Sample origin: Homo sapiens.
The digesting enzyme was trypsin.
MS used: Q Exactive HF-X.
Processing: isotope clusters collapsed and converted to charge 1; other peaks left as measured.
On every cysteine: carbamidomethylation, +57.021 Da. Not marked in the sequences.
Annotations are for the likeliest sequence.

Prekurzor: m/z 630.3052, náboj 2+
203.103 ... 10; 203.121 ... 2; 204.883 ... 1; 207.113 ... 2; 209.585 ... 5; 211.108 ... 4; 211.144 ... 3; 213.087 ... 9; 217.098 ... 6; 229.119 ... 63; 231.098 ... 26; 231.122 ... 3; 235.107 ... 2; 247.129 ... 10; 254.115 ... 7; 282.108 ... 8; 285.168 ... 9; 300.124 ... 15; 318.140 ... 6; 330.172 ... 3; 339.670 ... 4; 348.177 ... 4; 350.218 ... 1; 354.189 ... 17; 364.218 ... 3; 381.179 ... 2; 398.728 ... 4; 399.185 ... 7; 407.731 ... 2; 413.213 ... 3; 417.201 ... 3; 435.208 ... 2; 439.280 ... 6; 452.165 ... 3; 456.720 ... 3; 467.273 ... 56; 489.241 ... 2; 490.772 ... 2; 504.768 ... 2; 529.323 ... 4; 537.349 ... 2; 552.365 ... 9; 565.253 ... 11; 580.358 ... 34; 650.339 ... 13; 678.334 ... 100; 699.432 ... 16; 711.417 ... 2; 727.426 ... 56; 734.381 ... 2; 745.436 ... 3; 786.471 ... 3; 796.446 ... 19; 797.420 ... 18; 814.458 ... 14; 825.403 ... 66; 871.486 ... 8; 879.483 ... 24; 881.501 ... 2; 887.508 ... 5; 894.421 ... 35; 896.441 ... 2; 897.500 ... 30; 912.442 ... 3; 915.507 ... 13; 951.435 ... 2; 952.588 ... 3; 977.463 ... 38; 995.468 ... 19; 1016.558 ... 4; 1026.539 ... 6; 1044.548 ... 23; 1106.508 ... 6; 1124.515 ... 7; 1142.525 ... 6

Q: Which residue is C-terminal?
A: Valine (V)

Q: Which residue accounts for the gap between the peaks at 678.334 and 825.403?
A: For a gap of 147.069, the match is phenylalanine (F), with residue mass 147.068.

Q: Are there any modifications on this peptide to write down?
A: Modified: yes (phosphorylation on S3).

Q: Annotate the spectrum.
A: 203.103 int. TE-CO, 207.113 int. FS-CO, 213.087 int. TE-H2O, 217.098 int. FS-H2O, 229.119 y2-H2O+, 231.098 int. TE, 235.107 int. FS, 247.129 y2+, 285.168 b2+, 339.670 b5++, 348.177 y3+, 354.189 b3-H3PO4+, 364.218 b6-H3PO4++, 407.731 b7-H3PO4++, 417.201 y4-H2O+, 435.208 y4+, 452.165 b3+, 456.720 b7++, 467.273 b4-H3PO4+, 565.253 b4+, 580.358 b5-H3PO4+, 650.339 a5+, 678.334 b5+, 727.426 b6-H3PO4+, 814.458 b7-H3PO4+, 825.403 b6+, 894.421 b7-H2O+, 912.442 b7+, 915.507 b8-H3PO4+, 995.468 b8-H2O+, 1044.548 b9-H3PO4+, 1124.515 b9-H2O+, 1142.525 b9+

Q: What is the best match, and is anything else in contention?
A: RQS[Phospho]ILFSTEV
How sure: 0.99
Other contenders: none in contention

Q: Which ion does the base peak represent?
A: m/z 678.334 is labelled b5+, which refers to the first 5 residues (RQSIL), charge 1+.

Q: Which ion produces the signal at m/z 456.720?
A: That peak, m/z 456.720, is b7++: the first 7 residues (RQSILFS), charge 2+.

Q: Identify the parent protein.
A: Breakpoint cluster region protein (BCR, P11274), residues 1262 to 1271.